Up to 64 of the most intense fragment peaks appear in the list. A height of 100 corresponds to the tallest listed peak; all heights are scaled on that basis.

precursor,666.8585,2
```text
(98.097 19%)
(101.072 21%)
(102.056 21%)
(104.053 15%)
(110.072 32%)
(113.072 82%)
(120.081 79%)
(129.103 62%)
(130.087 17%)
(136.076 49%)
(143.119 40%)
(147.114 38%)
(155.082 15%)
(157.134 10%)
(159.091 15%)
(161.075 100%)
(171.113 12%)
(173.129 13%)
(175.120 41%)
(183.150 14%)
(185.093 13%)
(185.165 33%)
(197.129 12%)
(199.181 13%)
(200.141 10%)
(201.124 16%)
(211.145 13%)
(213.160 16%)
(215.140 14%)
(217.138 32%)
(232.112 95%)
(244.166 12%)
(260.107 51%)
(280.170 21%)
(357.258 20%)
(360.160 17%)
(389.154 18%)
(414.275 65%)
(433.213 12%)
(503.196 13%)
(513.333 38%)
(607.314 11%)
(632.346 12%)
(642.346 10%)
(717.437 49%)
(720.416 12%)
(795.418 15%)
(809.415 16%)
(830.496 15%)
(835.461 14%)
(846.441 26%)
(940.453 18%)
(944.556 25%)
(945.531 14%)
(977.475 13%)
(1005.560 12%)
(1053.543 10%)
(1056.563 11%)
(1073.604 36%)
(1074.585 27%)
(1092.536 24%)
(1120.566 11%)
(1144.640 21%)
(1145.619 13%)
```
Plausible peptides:
- [Carbamidomethyl]-MAENLGFVGPLK 0.65
- M[Carbamidomethyl]AENLGFVGPLK 0.20
Peak assignments, assuming the first:
- 147.114: y1 +K
- 357.258: y3 +PL
- 414.275: y4 +G
- 513.333: y5 +V
- 717.437: y7 +GF
- 944.556: y9 +NL
- 1073.604: y10 +E
- 1144.640: y11 +A
- 260.107: b2 +[Carbamidomethyl]-MA
- 389.154: b3 +E
- 503.196: b4 +N
- 129.103: y1-H2O
- 130.087: y1-NH3
- 1056.563: y10-NH3
- 161.075: a1
- 232.112: a2
- 143.119: internal LG-CO
- 155.082: internal GP
- 171.113: internal LG
- 183.150: internal PL-CO
- 211.145: internal PL
- 102.056: imm(E)
- 104.053: imm(M)
- 120.081: imm(F)

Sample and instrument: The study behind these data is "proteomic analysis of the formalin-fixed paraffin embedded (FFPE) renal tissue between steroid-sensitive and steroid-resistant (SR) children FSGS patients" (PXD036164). Material from Homo sapiens was analysed. Conditions of this sample: material: kidney biopsy, formalin-fixed paraffin-embedded; clinical group: focal segmental glomerulosclerosis (children). Enzymatic digestion was performed using trypsin. Peptides were fragmented with HCD and the spectra were recorded on Q Exactive HF.